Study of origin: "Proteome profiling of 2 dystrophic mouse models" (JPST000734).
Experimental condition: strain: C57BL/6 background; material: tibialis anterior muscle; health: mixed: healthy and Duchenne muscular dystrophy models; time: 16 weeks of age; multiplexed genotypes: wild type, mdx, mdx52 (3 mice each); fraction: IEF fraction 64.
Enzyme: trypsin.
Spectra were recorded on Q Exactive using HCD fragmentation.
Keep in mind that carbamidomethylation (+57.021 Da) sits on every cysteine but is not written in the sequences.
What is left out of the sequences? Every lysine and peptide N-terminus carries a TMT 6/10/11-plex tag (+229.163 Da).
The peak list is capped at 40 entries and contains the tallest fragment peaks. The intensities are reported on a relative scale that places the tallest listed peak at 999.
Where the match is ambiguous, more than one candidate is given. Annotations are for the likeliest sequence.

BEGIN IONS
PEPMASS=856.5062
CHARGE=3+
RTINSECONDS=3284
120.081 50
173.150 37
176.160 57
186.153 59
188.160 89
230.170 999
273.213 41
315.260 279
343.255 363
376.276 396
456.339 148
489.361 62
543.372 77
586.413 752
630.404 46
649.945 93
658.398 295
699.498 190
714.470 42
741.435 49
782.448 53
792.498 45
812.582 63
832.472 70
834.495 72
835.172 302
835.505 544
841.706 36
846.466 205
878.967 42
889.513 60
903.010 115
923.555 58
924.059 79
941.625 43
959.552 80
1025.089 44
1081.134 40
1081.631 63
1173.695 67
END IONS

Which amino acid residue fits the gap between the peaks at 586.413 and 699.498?
Delta = 113.085; match: leucine or isoleucine (L/I) (residue mass 113.084).

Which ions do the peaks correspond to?
376.276 [y1+]; 489.361 [y2+]; 586.413 [y3+]; 699.498 [y4+]; 812.582 [y5+]; 941.625 [y6+]; 649.945 [y7++]; 714.470 [y8++]; 343.255 [b1+]; 456.339 [b2+]; 543.372 [b3+]; 658.398 [b4+]; 741.435 [b5-CH4SO+]; 315.260 [a1+]; 630.404 [a4+]; 835.172 [prec-CH4SO+++]; 120.081 [immonium F]; 230.170 [intact tag]; 835.505 [prec-CH4SO+++ 13C]

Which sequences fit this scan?
ILSDM[Oxidation]FSTEKEILPLK - confident

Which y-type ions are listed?
y1, y2, y3, y4, y5, y6, y7 and y8.

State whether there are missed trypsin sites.
1: after K10.

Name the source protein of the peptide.
Carboxylesterase 1C (Ces1c, P23953), residues 96 to 111.